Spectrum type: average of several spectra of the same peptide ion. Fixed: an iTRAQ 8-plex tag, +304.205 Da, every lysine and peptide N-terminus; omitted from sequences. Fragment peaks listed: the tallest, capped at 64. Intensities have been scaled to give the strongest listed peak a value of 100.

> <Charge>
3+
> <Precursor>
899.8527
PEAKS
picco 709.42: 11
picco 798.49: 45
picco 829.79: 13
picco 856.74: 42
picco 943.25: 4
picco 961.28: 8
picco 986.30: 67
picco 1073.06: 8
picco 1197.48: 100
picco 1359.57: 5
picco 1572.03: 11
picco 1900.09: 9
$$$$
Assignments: 798.49 is y4+ | 1359.57 is b10+ | 1572.03 is b12+ | 829.79 is b13++ | 1900.09 is b16+ | 986.30 is b17++ | 709.42 is y3-H2O+ | 856.74 is b14-H2O++
Match: LIGQGVPQDFLVSAAVAEFK
Est. probability: 60%
Also possible: anything else 40%

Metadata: The sample comes from Arabidopsis thaliana. Fragmentation was done with CID. Expect fragment mass errors of up to 0.5 m/z.